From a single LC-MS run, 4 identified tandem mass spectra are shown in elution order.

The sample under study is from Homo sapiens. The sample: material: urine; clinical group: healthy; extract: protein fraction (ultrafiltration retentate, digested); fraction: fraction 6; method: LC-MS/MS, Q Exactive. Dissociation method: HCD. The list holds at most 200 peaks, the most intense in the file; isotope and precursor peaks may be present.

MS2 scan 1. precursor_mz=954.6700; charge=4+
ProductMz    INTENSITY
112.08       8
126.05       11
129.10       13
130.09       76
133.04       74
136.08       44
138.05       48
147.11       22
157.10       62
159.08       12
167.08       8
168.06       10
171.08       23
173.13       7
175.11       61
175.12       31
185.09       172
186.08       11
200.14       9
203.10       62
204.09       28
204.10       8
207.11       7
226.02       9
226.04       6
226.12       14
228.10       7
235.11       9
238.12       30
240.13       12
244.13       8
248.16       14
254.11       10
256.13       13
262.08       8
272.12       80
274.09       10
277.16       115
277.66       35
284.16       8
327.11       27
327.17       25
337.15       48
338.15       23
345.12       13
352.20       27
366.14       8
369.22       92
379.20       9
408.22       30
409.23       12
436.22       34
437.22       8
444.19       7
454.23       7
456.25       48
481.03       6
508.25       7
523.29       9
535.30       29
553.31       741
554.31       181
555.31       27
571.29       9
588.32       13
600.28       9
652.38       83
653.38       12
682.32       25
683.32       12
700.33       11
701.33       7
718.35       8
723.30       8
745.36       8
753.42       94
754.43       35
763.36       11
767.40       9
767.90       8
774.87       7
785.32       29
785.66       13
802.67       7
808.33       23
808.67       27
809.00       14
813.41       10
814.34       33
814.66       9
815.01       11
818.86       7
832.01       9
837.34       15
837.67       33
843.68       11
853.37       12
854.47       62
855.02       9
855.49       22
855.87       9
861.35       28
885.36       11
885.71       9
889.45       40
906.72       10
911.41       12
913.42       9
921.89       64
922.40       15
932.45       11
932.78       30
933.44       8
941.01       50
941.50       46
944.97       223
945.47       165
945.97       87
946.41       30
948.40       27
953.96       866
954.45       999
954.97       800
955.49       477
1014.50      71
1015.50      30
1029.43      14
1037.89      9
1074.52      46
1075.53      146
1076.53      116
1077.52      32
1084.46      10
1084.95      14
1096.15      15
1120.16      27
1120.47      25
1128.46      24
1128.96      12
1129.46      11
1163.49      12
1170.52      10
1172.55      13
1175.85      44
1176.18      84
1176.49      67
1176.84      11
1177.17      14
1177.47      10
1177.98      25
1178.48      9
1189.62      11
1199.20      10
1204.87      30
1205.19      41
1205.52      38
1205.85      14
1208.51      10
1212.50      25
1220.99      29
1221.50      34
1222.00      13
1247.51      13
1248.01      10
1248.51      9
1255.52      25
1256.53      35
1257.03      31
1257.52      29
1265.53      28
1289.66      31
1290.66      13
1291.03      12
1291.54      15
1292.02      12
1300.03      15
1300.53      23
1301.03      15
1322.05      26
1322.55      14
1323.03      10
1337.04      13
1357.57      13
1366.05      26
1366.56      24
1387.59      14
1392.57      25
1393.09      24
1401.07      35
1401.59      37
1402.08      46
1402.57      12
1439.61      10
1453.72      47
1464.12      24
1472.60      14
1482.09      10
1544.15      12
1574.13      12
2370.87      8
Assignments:
ion	m/z
immonium C(cam)	133.04
immonium Y	136.08
int. AS	159.08
a2	175.11
y1	175.12
b2-H2O	185.09
b2	203.10
b2+i	204.10
int. SPA-H2O	238.12
int. PAA	240.13
int. SPA	256.13
int. C[+57.0215]T	262.08
b3-H2O	272.12
y5²⁺	277.16
y5²⁺+i	277.66
int. VPS	284.16
int. SPAA	327.17
y3-NH3	352.20
y3	369.22
int. PSPP	379.20
y4	456.25
y5-H2O	535.30
y5	553.31
y5+i	554.31
y5+2i	555.31
int. PAASIC[+57.0215]	600.28
y6	652.38
y6+i	653.38
b19³⁺	723.30
y7	753.42
y7+i	754.43
y8	854.47
y9	1014.50
y9+i	1015.50
y27³⁺	1029.43
b19²⁺	1084.46
y29³⁺	1096.15
b31³⁺	1120.47
y11	1172.55
y32³⁺	1175.85
y32³⁺+i	1176.18
b21-H2O²⁺	1176.49
y33³⁺	1204.87
b23-H2O²⁺	1255.52
b24²⁺	1322.05
b24²⁺+i	1322.55
b26-NH3²⁺	1392.57
b26²⁺	1401.07
b27-NH3²⁺	1472.60
Proposed sequence: TTSPAASIC[+57.0215]TC[+57.0215]HNNFYRADSDSADSAC[+57.0215]TTVPSPPR picked at isotope +1
ID confidence: 0.85
Modified residues: carbamidomethylation on C9, carbamidomethylation on C11 and carbamidomethylation on C27
Measured neutral mass: 3814.651 Da (M+1 peak)
Residues the ladder does not order: P4-A6, S7-I8, C9-D19, S20-D24, S25-A26

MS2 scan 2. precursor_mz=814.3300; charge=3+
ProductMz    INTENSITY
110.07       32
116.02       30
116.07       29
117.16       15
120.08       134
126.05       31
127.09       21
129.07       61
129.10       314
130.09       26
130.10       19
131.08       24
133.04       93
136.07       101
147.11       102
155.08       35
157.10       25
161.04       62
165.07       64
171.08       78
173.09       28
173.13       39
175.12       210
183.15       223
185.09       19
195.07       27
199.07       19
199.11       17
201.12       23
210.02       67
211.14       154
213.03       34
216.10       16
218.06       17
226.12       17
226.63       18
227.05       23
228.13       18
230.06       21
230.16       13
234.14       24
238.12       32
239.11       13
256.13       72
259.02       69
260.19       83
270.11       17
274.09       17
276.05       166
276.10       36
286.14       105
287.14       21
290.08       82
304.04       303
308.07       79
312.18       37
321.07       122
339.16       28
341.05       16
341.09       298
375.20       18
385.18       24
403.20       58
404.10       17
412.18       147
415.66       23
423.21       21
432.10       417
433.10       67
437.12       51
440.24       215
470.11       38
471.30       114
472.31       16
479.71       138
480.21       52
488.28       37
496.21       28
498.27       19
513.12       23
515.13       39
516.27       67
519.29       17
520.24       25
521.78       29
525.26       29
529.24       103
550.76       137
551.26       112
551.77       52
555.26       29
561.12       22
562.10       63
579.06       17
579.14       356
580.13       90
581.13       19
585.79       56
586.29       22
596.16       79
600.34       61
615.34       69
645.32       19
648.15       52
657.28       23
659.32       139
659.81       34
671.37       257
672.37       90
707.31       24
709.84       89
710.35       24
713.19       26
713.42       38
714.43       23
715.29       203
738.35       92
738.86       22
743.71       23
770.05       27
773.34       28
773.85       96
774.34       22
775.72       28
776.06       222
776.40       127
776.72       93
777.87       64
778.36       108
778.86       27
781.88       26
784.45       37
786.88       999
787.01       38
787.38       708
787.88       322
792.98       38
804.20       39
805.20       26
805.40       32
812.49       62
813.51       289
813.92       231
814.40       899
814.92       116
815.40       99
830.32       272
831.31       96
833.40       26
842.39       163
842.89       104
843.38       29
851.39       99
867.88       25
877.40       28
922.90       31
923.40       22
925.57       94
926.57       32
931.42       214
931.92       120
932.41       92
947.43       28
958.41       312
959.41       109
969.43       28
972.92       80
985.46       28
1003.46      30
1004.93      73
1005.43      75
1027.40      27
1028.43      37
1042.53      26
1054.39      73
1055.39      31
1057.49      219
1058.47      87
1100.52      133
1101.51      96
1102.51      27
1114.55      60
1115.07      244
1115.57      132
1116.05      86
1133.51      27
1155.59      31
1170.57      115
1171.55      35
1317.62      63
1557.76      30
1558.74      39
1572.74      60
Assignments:
ion	m/z
immonium H	110.07
immonium F	120.08
int. PG-CO	127.09
a1	133.04
int. PG	155.08
y1	175.12
int. PGT-H2O	238.12
int. PGT	256.13
int. C[+57.0215]E	290.08
y2	312.18
b2	321.07
int. PGTF	403.20
y6²⁺	415.66
y3-NH3	423.21
b3-NH3	432.10
b3-NH3+i	433.10
y3	440.24
y7²⁺	479.71
y7²⁺+i	480.21
y8-H2O²⁺	520.24
y8²⁺	529.24
y4	555.26
y9²⁺	585.79
y9²⁺+i	586.29
y10²⁺	659.32
y10²⁺+i	659.81
y11²⁺	709.84
y5	715.29
y12²⁺	738.35
y13-H2O²⁺	777.87
y13-NH3²⁺	778.36
y13-NH3²⁺+i	778.86
y13²⁺	786.88
y13²⁺+i	787.38
y13²⁺+2i	787.88
y6	830.32
y14-H2O²⁺	842.39
y14-H2O²⁺+i	842.89
y14²⁺	851.39
y15-NH3²⁺	922.90
y15-NH3²⁺+i	923.40
y15²⁺	931.42
y15²⁺+i	931.92
y15²⁺+2i	932.41
y7	958.41
y8	1057.49
y9	1170.57
y10	1317.62
y13	1572.74
Proposed sequence: C[+57.0215]C[+57.0215]QMC[+57.0215]EPGTFLVKDC[+57.0215]DQHR
ID confidence: 0.90
Modified residues: carbamidomethylation on C1, carbamidomethylation on C2, carbamidomethylation on C5 and carbamidomethylation on C15
Measured neutral mass: 2439.968 Da
Residues the ladder does not order: Q3-M4

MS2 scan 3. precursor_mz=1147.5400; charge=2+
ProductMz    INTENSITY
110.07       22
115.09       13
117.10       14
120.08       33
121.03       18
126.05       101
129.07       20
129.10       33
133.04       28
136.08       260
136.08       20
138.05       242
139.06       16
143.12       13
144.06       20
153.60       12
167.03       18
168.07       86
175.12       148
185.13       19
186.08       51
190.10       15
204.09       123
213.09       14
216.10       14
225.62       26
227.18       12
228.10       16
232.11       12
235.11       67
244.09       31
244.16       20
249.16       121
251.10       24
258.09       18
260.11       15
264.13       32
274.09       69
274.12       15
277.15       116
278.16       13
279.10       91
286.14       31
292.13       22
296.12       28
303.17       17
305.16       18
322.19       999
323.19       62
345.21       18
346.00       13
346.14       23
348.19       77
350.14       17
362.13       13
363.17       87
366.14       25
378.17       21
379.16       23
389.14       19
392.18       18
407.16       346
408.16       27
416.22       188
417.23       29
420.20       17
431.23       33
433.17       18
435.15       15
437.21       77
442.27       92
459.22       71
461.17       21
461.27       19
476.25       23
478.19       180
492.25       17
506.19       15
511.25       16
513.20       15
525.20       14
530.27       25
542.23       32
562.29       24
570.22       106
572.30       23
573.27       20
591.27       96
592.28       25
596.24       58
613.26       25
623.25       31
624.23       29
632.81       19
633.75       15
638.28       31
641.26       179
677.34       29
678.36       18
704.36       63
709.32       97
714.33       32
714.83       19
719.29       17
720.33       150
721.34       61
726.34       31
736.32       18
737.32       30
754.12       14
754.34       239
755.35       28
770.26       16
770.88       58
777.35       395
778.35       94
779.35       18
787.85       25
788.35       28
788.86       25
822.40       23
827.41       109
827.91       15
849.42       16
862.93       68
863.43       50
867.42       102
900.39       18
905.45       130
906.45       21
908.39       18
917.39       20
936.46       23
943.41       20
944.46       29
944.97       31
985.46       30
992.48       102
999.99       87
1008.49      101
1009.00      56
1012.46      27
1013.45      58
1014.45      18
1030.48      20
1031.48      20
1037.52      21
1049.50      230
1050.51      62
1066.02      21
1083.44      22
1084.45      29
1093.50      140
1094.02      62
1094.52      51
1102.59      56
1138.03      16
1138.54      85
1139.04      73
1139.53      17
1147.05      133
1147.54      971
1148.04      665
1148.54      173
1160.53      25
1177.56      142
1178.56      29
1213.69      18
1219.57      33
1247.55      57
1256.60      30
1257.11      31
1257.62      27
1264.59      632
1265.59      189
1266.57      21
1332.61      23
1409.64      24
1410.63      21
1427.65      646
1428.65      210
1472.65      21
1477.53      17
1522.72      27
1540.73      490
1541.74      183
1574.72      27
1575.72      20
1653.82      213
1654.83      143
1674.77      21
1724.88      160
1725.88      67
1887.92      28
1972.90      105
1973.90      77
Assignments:
ion	m/z
immonium F	120.08
immonium Y	136.08
y1	175.12
int. AL	185.13
int. SQ	216.10
int. LL	227.18
int. YA	235.11
int. DQ	244.09
int. LY-CO	249.16
a2	251.10
int. QY-CO	264.13
int. LY	277.15
int. LY+i	278.16
b2	279.10
int. QY	292.13
y2-NH3	305.16
y2	322.19
y2+i	323.19
int. YAL	348.19
int. QYA	363.17
a3	379.16
b3-H2O	389.14
b3	407.16
b3+i	408.16
y3	437.21
int. YALL	461.27
int. QYAL	476.25
int. DQYA	478.19
a4	542.23
b4	570.22
a5	613.26
b5-H2O	623.25
b5-NH3	624.23
y12²⁺	632.81
b5	641.26
y13²⁺	714.33
y13²⁺+i	714.83
y6	720.33
a6	726.34
b6-H2O	736.32
b6-NH3	737.32
b6	754.34
b6+i	755.35
y14²⁺	770.88
y7	777.35
y7+i	778.35
y7+2i	779.35
y15²⁺	827.41
y15²⁺+i	827.91
b7-H2O	849.42
y16²⁺	862.93
y16²⁺+i	863.43
b7	867.42
y8	905.45
y8+i	906.45
y17²⁺	944.46
y17²⁺+i	944.97
y9	992.48
y18-NH3²⁺	999.99
y18²⁺	1008.49
y18²⁺+i	1009.00
b8-H2O	1012.46
b8-NH3	1013.45
b8-NH3+i	1014.45
b8	1030.48
b8+i	1031.48
y10	1049.50
y10+i	1050.51
y19²⁺	1066.02
precursor-H2O²⁺	1138.54
precursor-H2O²⁺+i	1139.04
precursor²⁺	1147.54
precursor²⁺+i	1148.04
precursor²⁺+2i	1148.54
y11-NH3	1160.53
y11	1177.56
y11+i	1178.56
y12-NH3	1247.55
y12	1264.59
y12+i	1265.59
y13-H2O	1409.64
y13-NH3	1410.63
y13	1427.65
y13+i	1428.65
y14-H2O	1522.72
y14	1540.73
y14+i	1541.74
y15	1653.82
y15+i	1654.83
y16	1724.88
y16+i	1725.88
y17	1887.92
b18	1972.90
b18+i	1973.90
Proposed sequence: YDQYALLYSQGSKGPGEDFR
ID confidence: 0.99
Modified residues: none
Measured neutral mass: 2293.065 Da
Residues the ladder does not order: P15-E17

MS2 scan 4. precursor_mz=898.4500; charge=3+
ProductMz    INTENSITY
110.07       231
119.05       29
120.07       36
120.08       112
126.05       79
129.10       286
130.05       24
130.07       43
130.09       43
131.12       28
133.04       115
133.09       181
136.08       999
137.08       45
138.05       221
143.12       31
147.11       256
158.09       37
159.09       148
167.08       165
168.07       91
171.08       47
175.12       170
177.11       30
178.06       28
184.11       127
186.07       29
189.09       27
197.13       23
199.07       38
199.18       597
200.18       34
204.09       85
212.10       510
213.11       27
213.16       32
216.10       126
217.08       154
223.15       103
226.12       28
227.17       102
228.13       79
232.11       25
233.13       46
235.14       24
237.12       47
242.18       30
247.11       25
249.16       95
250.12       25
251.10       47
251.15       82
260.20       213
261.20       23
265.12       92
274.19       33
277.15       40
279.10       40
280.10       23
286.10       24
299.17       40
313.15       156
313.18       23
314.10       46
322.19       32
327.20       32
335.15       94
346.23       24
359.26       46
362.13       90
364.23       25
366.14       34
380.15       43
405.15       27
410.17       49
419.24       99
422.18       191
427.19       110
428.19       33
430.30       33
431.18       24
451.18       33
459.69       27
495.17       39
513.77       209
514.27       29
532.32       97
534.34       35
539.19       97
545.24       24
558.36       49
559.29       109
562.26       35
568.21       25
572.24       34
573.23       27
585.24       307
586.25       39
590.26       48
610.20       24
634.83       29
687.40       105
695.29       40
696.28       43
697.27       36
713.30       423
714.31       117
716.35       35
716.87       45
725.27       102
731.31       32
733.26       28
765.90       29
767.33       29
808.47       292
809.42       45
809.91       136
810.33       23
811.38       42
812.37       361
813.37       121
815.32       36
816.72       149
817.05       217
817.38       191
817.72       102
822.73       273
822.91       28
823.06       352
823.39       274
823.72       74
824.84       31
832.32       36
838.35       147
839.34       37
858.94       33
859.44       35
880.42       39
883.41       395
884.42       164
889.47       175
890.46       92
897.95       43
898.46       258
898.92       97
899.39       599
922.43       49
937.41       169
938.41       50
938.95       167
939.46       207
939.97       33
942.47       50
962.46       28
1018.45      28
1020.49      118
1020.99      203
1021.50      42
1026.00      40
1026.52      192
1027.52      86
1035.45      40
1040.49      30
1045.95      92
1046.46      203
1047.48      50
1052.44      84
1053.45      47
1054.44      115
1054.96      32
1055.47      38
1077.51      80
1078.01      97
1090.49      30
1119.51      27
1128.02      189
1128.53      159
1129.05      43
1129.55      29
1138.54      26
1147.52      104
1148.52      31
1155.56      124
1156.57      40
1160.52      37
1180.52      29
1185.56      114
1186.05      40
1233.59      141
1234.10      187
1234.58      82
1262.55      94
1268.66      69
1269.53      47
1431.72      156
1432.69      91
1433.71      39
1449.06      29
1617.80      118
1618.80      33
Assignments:
ion	m/z
immonium H	110.07
y1-H2O	129.10
y1-NH3	130.09
immonium C(cam)	133.04
immonium Y	136.08
immonium Y+i	137.08
y1	147.11
a2	199.18
a2+i	200.18
b2	227.17
y2-H2O	242.18
y2	260.20
y2+i	261.20
int. QAV	299.17
int. PNT	313.15
y3	359.26
int. PNTN	427.19
int. PNTN+i	428.19
y4	430.30
y9²⁺	513.77
y9²⁺+i	514.27
int. TNYC[+57.0215]	539.19
y5	558.36
int. PNTNY	590.26
y11²⁺	634.83
y6	687.40
y12²⁺	716.35
y13²⁺	765.90
y14²⁺	809.42
y21³⁺	822.73
y21³⁺+i	823.06
y21³⁺+2i	823.39
y21³⁺+3i	823.72
y15²⁺	858.94
y15²⁺+i	859.44
y8	889.47
y16²⁺	938.95
y16²⁺+i	939.46
y16²⁺+2i	939.97
y17²⁺	1020.49
y17²⁺+i	1020.99
y17²⁺+2i	1021.50
y9	1026.52
y9+i	1027.52
y18²⁺	1077.51
y18²⁺+i	1078.01
y19-NH3²⁺	1119.51
y19²⁺	1128.02
y19²⁺+i	1128.53
y10-NH3	1138.54
y10	1155.56
y21²⁺	1233.59
y21²⁺+i	1234.10
y11	1268.66
y12	1431.72
y14	1617.80
y14+i	1618.80
Proposed sequence: LIPNTNYC[+57.0215]VSVYLEHSDEQAVIK picked at isotope +1
ID confidence: 0.90
Modified residues: carbamidomethylation on C8
Measured neutral mass: 2692.328 Da (M+1 peak)
Residues the ladder does not order: P3-N4, S16-D17
Probable second peptide in the scan: GNDDHWIVDTDYDTYAVQYSC[+57.0215]R (3+), giving y1 175.12, y2 335.15, y3 422.18, y4 585.24, y5 713.30, y6 812.37, b7 838.35, y7 883.41, b8 937.41, y8 1046.46, b9 1052.44, y9 1147.52, y10 1262.55